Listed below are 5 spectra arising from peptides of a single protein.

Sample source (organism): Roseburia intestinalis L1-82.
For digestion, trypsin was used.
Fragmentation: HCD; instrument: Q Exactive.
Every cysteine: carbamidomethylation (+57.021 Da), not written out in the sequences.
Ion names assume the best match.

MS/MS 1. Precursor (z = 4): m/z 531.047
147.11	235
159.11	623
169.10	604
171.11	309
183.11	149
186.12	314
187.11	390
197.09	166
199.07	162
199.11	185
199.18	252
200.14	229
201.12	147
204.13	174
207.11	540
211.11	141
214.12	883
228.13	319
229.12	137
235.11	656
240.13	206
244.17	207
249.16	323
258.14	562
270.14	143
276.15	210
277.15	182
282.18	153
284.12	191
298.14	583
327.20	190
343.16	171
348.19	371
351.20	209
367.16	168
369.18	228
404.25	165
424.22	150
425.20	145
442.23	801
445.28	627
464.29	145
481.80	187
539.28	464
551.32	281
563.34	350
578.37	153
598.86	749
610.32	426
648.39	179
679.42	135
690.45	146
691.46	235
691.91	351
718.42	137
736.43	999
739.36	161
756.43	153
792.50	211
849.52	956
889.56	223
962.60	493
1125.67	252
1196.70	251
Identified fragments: 147.11 y1 +K | 276.15 y2 +E | 404.25 y3 +K | 551.32 y4 +F | 679.42 y5 +K | 736.43 y6 +G | 849.52 y7 +I | 962.60 y8 +L | 481.80 y8++ | 1125.67 y9 +Y | 563.34 y9++ | 1196.70 y10 +A | 598.86 y10++ | 648.39 y11++ +V | 691.91 y12++ +S | 756.43 y13++ +E | 214.12 b2 +VN | 327.20 b3 +L | 442.23 b4 +D | 539.28 b5 +P | 610.32 b6 +A | 739.36 b7 +E | 258.14 y2-H2O | 718.42 y6-H2O | 197.09 b2-NH3 | 424.22 b4-H2O | 425.20 b4-NH3 | 186.12 a2 | 159.11 internal-SV-CO | 169.10 internal-PA | 171.11 internal-VA | 187.11 internal-SV | 200.14 internal-NL-CO | 201.12 internal-LD-CO | 207.11 internal-AY-CO | 228.13 internal-NL | 229.12 internal-LD | 235.11 internal-AY | 249.16 internal-YL-CO | 277.15 internal-YL | 284.12 internal-DPA | 298.14 internal-PAE | 343.16 internal-NLD | 348.19 internal-AYL
Suggested sequence: VNLDPAESVAYLIGKFKEK (confidence 99%)

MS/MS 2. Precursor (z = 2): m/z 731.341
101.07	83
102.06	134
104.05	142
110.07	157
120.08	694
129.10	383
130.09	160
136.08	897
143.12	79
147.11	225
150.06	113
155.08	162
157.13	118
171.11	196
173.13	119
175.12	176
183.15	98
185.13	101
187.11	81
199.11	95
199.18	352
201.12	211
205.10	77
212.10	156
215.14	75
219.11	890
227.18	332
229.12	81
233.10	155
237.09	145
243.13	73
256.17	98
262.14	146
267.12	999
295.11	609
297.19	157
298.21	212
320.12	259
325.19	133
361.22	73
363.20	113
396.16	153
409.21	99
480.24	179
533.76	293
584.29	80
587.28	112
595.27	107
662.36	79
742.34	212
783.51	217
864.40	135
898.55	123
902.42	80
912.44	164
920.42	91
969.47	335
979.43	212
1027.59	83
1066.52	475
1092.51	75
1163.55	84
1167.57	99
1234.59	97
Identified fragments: 147.11 y1 +K | 262.14 y2 +D | 409.21 y3 +F | 480.24 y4 +A | 595.27 y5 +D | 742.34 y6 +F | 912.44 y8 +GI | 969.47 y9 +G | 1066.52 y10 +P | 533.76 y10++ | 1167.57 y11 +T | 584.29 y11++ | 295.11 b2 +YM | 396.16 b3 +T | 129.10 y1-H2O | 130.09 y1-NH3 | 267.12 a2 | 143.12 internal-GI-CO | 155.08 internal-PG | 171.11 internal-GI | 199.11 internal-TP | 212.10 internal-PGG | 219.11 internal-AF | 233.10 internal-MT | 325.19 internal-PGGI | 587.28 internal-PGGIFD | 104.05 imm. M | 120.08 imm. F | 136.08 imm. Y
Suggested sequence: YMTPGGIFDAFDK (confidence 99%)

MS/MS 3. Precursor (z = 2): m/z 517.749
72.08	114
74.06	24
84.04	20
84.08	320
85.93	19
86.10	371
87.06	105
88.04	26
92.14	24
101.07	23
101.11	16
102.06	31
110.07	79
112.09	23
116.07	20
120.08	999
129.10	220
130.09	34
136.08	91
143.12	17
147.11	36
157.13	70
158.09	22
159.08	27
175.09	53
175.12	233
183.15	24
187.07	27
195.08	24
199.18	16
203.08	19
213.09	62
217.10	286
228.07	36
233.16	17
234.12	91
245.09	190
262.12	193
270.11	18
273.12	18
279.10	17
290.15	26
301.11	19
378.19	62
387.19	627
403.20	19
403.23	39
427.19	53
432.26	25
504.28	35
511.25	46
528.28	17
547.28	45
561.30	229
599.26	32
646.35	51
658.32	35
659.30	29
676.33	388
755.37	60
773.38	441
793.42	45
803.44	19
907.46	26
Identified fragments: 175.12 y1 +R | 290.15 y2 +D | 403.23 y3 +L | 504.28 y4 +T | 561.30 y5 +G | 676.33 y6 +D | 773.38 y7 +P | 387.19 y7++ | 262.12 b2 +FN | 158.09 y1-NH3 | 273.12 y2-NH3 | 658.32 y6-H2O | 659.30 y6-NH3 | 755.37 y7-H2O | 378.19 y7-H2O++ | 245.09 b2-NH3 | 234.12 a2 | 159.08 internal-GT | 213.09 internal-PD | 270.11 internal-PDG | 599.26 internal-PDGTLD | 74.06 imm. T | 86.10 imm. L/I | 87.06 imm. N | 88.04 imm. D | 112.09 imm. R-NH3 | 120.08 imm. F
Suggested sequence: FNPDGTLDR (confidence 99%)

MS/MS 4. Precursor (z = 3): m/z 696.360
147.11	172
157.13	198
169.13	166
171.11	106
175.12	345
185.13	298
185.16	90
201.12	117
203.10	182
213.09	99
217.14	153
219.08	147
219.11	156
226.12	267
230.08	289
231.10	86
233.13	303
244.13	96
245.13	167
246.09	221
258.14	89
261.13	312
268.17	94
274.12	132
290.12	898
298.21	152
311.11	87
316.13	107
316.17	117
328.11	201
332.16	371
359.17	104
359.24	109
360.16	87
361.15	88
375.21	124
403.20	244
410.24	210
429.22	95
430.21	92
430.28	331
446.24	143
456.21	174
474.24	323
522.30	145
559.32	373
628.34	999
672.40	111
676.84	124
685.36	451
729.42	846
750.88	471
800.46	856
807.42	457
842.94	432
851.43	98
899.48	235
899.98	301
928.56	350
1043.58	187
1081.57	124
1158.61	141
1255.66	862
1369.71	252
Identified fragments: 175.12 y1 +R | 359.24 y3 +AL | 430.28 y4 +A | 559.32 y5 +E | 672.40 y6 +L | 729.42 y7 +G | 800.46 y8 +A | 928.56 y9 +K | 1043.58 y10 +D | 522.30 y10++ | 1158.61 y11 +D | 1255.66 y12 +P | 628.34 y12++ | 1369.71 y13 +N | 685.36 y13++ | 750.88 y14++ +M | 807.42 y15++ +I | 842.94 y16++ +A | 899.48 y17++ +L | 290.12 b3 +AAM[Oxidation] | 403.20 b4 +L | 474.24 b5 +A | 676.84 y13-NH3++ | 226.12 b3-CH4SO | 410.24 b5-CH4SO | 375.21 a4 | 446.24 a5 | 157.13 internal-LA-CO | 171.11 internal-GL | 185.13 internal-LA | 213.09 internal-PD | 217.14 internal-IM-CO | 219.08 internal-AM[Oxidation] | 233.13 internal-M[Oxidation]L-CO | 244.13 internal-DK | 245.13 internal-IM | 246.09 internal-MN | 261.13 internal-M[Oxidation]L | 298.21 internal-LAI | 316.17 internal-AIM | 328.11 internal-PDD | 332.16 internal-AM[Oxidation]L | 359.17 internal-IMN | 430.21 internal-AIMN | 456.21 internal-PDDK | 899.98 y17++ isotope
Suggested sequence: AAM[Oxidation]LAIMNPDDKAGLEAALR (confidence 99%)

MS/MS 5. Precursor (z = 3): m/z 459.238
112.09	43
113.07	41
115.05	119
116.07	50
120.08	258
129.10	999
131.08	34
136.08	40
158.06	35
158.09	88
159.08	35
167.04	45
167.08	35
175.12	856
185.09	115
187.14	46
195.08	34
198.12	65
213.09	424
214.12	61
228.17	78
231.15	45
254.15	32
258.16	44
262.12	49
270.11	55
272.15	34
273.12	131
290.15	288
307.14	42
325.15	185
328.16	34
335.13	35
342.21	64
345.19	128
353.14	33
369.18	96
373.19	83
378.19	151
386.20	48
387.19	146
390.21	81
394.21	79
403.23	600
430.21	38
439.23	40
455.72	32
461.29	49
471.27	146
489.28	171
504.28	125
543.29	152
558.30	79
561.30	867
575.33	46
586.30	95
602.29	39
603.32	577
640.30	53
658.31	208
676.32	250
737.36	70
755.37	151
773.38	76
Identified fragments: 175.12 y1 +R | 290.15 y2 +D | 403.23 y3 +L | 504.28 y4 +T | 561.30 y5 +G | 676.32 y6 +D | 773.38 y7 +P | 387.19 y7++ | 115.05 b2 +GG | 214.12 b3 +V | 342.21 b4 +K | 489.28 b5 +F | 603.32 b6 +N | 158.09 y1-NH3 | 273.12 y2-NH3 | 386.20 y3-NH3 | 543.29 y5-H2O | 272.15 y5-H2O++ | 658.31 y6-H2O | 755.37 y7-H2O | 378.19 y7-H2O++ | 471.27 b5-H2O | 586.30 b6-NH3 | 461.29 a5 | 575.33 a6 | 131.08 internal-GT-CO | 159.08 internal-GT | 185.09 internal-PD-CO | 213.09 internal-PD | 228.17 internal-VK | 262.12 internal-FN | 270.11 internal-PDG | 390.21 internal-KFN | 112.09 imm. R-NH3 | 120.08 imm. F
Suggested sequence: GGVKFNPDGTLDR (confidence 99%)

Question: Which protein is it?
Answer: Electron transfer flavoprotein small subunit (carD, C7G574).

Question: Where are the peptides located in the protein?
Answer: GGVKFNPDGTLDR (15-27), FNPDGTLDR (19-27), AAMLAIMNPDDKAGLEAALR (28-47), YMTPGGIFDAFDK (185-197), VNLDPAESVAYLIGKFKEK (239-257).

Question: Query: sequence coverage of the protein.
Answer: Together they cover 65 out of 260 residues (25%).